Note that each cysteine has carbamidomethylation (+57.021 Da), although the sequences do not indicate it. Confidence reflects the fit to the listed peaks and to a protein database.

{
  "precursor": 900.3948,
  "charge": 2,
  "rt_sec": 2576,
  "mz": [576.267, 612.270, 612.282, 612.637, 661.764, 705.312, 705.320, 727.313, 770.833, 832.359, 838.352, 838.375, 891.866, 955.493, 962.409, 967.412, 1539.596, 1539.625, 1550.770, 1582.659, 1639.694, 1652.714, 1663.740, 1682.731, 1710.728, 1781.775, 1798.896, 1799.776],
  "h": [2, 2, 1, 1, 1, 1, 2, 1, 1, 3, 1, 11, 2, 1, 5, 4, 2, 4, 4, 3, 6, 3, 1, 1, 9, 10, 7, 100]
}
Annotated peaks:
576.267  b5
612.270  y6
705.312  b6
727.313  b12^2
838.375  y8
891.866  parent-NH3^2
962.409  b8
967.412  y9
1539.625  y14
1582.659  b13
1639.694  b14
1652.714  y15
1682.731  a15
1710.728  b15
1799.776  parent
Proposed peptide: FLGEEEQEPEHQEGAA
Estimated probability: 99%
Alternative assignments: none in contention
Modified residues: none; Elemental formula: C76H110N20O31; Theoretical neutral mass: 1798.7646 Da; Bond coverage: 11 of 15; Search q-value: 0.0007; From protein: Virion protein (A0A6M4B745); Position in protein: 234-249; Precursor neutral mass: 1798.775 Da; Termini: one end was not made by the enzyme

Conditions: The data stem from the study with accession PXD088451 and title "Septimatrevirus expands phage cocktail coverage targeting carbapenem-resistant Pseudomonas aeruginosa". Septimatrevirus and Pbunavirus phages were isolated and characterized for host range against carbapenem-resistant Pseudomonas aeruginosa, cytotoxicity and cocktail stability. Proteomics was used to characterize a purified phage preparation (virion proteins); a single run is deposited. Digestion protease: trypsin. Mass spectrometer: timsTOF HT.